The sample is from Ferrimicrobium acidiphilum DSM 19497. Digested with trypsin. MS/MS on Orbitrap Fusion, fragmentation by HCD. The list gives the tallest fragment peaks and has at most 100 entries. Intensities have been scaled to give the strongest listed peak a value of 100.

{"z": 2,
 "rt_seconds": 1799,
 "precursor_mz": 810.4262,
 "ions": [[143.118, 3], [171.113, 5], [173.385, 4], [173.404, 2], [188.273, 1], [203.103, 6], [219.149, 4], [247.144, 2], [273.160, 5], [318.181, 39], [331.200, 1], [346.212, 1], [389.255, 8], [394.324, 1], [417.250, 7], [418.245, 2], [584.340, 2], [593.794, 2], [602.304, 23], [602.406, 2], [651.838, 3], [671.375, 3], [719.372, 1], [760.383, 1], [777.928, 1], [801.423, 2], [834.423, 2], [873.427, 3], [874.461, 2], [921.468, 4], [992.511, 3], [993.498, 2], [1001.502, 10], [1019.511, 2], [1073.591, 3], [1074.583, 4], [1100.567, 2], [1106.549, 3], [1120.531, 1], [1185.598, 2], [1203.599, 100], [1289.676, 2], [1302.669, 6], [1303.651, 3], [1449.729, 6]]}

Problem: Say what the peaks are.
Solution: {"143.118": "a2", "171.113": "b2", "203.103": "y2", "219.149": "internal VF-CO", "247.144": "internal VF", "318.181": "b3", "331.200": "y3", "346.212": "internal VFV", "389.255": "a4", "417.250": "b4", "584.340": "y6", "593.794": "y12-NH3++", "602.304": "y12++", "651.838": "y13++", "671.375": "y7", "801.423": "parent-H2O++", "921.468": "y9", "992.511": "y10", "1106.549": "y11", "1185.598": "y12-H2O", "1203.599": "y12", "1302.669": "y13", "1449.729": "y14"}

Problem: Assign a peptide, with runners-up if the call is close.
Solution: AVFVPNASYSGPVKPS (prob. 0.99)

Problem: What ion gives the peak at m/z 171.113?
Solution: At m/z 171.113 the ion is b2, which denotes the first 2 residues (AV), charge 1+.